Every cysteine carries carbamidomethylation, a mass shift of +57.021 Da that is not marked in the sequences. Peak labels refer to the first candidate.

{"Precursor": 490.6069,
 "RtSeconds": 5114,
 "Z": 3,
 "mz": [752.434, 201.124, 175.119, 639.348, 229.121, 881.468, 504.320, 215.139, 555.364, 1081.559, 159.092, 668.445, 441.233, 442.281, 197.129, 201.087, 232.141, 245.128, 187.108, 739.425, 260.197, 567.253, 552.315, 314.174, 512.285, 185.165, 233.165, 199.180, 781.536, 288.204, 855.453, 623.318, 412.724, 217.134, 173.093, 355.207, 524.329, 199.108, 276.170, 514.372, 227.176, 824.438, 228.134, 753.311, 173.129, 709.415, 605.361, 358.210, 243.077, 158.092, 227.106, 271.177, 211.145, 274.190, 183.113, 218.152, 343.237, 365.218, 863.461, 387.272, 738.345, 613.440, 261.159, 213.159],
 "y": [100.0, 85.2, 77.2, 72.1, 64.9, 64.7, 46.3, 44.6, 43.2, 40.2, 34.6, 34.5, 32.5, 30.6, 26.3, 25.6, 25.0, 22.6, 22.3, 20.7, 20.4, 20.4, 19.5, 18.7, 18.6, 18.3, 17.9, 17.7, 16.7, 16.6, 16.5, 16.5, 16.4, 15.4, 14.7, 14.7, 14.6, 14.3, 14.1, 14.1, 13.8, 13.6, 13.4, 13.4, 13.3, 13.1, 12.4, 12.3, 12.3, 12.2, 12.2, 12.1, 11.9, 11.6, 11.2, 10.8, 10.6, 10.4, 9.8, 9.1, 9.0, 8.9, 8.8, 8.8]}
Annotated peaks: a2 (233.165); y2 (260.197); b2 (261.159); y4 (504.320); y5 (605.361); y7 (855.453); y9 (1081.559)
Call: IFKPESYTPFLK, probability 90%
Modifications: none
Mass error: +1.5 ppm
Explained intensity: 11%
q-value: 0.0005
Organism: Bombyx mori
Further peaks fit a co-eluting peptide: VEISTYLR, 2+, precursor 490.77. Ions: y1 (175.119); y2 (288.204); y4 (552.315); y5 (639.348); y6 (752.434); y7 (881.468)

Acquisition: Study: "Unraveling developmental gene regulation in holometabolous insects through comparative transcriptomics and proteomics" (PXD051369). The sample derives from Bombyx mori. Recorded for this sample: material: whole animal; time: egg, freshly laid (white); stage: egg. Digested with trypsin. MS/MS on Orbitrap Exploris 480, fragmentation by HCD.